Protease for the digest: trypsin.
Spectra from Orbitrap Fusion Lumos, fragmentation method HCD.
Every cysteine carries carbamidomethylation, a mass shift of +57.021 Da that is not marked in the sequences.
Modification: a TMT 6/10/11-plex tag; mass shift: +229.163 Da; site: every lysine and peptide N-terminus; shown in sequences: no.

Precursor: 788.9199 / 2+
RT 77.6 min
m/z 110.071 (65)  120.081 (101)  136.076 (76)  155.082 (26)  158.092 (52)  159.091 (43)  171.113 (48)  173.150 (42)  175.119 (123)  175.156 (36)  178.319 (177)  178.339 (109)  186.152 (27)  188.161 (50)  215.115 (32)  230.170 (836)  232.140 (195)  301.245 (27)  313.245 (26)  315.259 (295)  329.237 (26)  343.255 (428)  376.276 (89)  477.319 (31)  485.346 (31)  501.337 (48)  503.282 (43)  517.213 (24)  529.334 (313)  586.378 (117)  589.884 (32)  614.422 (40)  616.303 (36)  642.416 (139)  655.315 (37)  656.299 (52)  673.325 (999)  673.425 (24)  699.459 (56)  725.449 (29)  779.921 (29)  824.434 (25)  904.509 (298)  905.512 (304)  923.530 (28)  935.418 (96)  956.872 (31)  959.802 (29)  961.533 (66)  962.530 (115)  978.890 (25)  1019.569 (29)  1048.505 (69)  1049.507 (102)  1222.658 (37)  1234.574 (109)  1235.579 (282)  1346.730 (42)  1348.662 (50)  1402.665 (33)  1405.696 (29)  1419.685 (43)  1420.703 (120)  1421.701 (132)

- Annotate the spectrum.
  673.33 y7; 230.17 cleaved tag; 343.26 b1; 529.33 b2; 905.51 b5+i; 904.51 b5; 315.26 a1; 232.14 y2; 642.42 b3; 175.12 y1; 1234.57 y11; 120.08 imm(F); 935.42 y9; 1048.51 y10; 961.53 b6; 656.30 y7-NH3; 158.09 y1-NH3; 501.34 a2; 159.09 imm(W); 614.42 a3; 655.32 y7-H2O; 616.30 y6; 215.12 y2-NH3; 779.92 prec-H2O^2; 155.08 int GP

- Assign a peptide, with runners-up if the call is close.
  1. IWIFDGPTGEGR	0.99